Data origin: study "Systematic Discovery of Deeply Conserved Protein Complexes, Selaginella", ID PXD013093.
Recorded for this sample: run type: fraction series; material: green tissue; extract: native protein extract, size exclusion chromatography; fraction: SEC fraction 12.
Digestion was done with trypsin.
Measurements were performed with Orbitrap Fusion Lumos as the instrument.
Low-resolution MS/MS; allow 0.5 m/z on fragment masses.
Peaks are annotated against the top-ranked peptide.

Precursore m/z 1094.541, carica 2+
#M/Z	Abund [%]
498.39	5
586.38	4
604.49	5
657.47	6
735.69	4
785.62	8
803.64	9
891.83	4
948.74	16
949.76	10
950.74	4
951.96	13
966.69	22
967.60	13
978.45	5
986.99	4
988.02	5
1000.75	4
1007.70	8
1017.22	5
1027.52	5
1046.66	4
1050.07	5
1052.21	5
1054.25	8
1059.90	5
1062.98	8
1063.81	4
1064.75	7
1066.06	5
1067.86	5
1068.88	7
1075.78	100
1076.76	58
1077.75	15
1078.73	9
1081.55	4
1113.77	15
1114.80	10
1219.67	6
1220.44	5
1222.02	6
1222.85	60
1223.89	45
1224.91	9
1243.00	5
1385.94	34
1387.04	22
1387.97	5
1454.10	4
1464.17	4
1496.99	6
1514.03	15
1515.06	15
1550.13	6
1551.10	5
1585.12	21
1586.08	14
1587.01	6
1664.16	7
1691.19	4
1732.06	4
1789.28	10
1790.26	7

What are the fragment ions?
y6 at 735.69, y9 at 1075.78, y10 at 1222.85, y11 at 1385.94, y12 at 1514.03, y13 at 1585.12, y14 at 1732.06, y16^2 at 951.96, b7 at 604.49, b9 at 803.64, b10 at 966.69, b11 at 1113.77, y12-17 at 1496.99, b7-18 at 586.38, b8-18 at 657.47, b9-18 at 785.62, b10-18 at 948.74, b10-18+i at 949.76, b10+i at 967.60, y9+i at 1076.76, b11+i at 1114.80, y10+i at 1223.89, y11+i at 1387.04, y12+i at 1515.06, y13+i at 1586.08

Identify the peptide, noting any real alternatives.
GSAALGFAQYFPNENLLM[Oxidation]TK (secure)

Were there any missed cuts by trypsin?
Zero.